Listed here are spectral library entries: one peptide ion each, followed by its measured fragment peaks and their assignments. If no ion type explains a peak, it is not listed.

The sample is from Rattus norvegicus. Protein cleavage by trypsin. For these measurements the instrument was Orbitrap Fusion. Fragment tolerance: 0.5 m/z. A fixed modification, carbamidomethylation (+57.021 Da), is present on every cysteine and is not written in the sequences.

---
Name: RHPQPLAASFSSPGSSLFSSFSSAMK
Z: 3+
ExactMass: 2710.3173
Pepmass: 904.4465
mz_array: [120.23,129.07,147.05,175.25,260.07,278.07,294.14,308.82,365.27,436.30,479.76,519.24,520.11,523.12,670.38,757.25,800.45,801.38,844.42,940.52,958.52,959.57,991.48,992.40,1105.56,1106.61,1192.75,1335.67,1432.75]
intensity_array: [0.42,0.34,0.30,0.48,0.24,0.27,0.69,0.47,0.50,0.86,0.35,1.00,0.37,0.25,0.35,0.33,0.44,0.24,0.55,0.37,0.43,0.26,0.45,0.31,0.43,0.36,0.32,0.38,0.23]
annotation: ["immonium F","a1 or y1-H2O","y1","y3^2","b4^2 or y2-H2O","y2","b2","b5^2","b6^2","y4","b9^2","b4","b4 iso1","y5","y6","y7","b7","b7 iso1","y8","b9-H2O","b9","b9 iso1","y9","y9 iso1","b10","b10 iso1","b11","y13","y14"]
ID confidence: almost certain

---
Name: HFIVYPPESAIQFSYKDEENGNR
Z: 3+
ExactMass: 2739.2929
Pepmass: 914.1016
mz_array: [143.22,175.09,257.11,285.13,380.16,398.17,497.24,534.12,589.10,660.35,718.17,809.40,992.44,1003.46,1041.41,1211.55,1358.63]
intensity_array: [0.26,0.48,0.28,1.00,0.34,0.33,0.23,0.19,0.29,0.22,0.31,0.74,0.20,0.24,0.97,0.40,0.25]
annotation: ["b2^2","y1","a2","b2","b3-H2O","b3","b4","y13^3","y5","b5","y6 or b18^3","b14^2","y17^2","b17-NH3^2 or b17-H2O^2","y18^2","y10","y11"]
ID confidence: almost certain